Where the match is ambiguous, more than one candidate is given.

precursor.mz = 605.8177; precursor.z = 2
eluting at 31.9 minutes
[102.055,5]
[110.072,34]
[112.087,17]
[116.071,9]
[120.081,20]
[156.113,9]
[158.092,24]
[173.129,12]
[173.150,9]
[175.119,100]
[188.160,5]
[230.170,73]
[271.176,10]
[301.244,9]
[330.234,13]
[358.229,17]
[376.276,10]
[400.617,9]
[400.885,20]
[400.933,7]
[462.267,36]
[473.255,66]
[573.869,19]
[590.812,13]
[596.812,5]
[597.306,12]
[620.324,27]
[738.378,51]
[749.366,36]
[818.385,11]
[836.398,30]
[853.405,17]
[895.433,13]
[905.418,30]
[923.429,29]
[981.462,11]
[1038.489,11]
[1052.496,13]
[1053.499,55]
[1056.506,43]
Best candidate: [TMT6plex]-QDFESSIR
Reliability: secure, 99%
Elemental formula: C49[13C]4H84N13[15N]O18
Error: +1.3 ppm
Explained intensity: 68%
Protein match: DNA helicase B (Helb, D4AAN8)
Residues: 801-808
Measured neutral mass: 1209.621 Da
Assigned peaks: 175.119 y1, 462.267 y4, 738.378 y6, 853.405 y7, 358.229 b1, 473.255 b2, 620.324 b3, 749.366 b4, 836.398 b5, 923.429 b6, 158.092 y1-NH3, 271.176 y2-NH3, 818.385 b5-H2O, 905.418 b6-H2O, 330.234 a1, 895.433 a6, 596.812 precursor-H2O(2+), 597.306 precursor-NH3(2+), 102.055 imm E, 112.087 imm R-NH3, 120.081 imm F, 230.170 intact tag

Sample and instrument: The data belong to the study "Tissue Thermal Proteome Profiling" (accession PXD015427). Organism(s): Rattus norvegicus. Protein cleavage by trypsin. Peptides were fragmented with HCD and the spectra were recorded on Q Exactive.